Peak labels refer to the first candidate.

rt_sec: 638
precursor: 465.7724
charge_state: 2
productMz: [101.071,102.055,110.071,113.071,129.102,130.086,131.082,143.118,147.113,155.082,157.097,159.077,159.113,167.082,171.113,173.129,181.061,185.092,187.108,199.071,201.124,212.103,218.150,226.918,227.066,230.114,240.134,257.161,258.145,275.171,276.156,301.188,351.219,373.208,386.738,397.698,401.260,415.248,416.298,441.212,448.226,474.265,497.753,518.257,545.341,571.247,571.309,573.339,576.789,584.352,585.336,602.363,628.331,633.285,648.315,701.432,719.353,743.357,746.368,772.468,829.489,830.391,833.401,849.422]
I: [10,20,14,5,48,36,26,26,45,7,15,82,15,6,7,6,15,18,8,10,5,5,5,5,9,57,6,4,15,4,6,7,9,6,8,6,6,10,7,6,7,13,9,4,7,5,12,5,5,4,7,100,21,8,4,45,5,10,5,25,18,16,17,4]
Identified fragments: {"y1 +K": 147.11, "y3 +RL": 416.30, "y4 +E": 545.34, "y5 +G": 602.36, "y6 +V": 701.43, "y6^2": 351.22, "y7 +A": 772.47, "y7^2": 386.74, "y8 +G": 829.49, "y8^2": 415.25, "b2 +TG": 159.08, "b3 +A": 230.11, "y1-H2O": 129.10, "y1-NH3": 130.09, "y5-H2O": 584.35, "y5-NH3": 585.34, "b3-H2O": 212.10, "a2": 131.08, "int. AV-CO": 143.12, "int. VG": 157.10, "int. AV": 171.11, "imm. E": 102.06}
Candidate: TGAVGERLK
Reliability: 99%
Mods: none | Elemental formula: C39H71N13O13 | Calculated monoisotopic mass: 929.5294 Da | Mass error: +0.9 ppm | Explained intensity: 63% | Backbone bonds with an ion: 7 of 8 | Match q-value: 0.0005 | Measured neutral mass: 929.530 Da

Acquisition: Proteins were digested with trypsin. The fragmentation method was HCD, and the measurements were made on Orbitrap Exploris 480.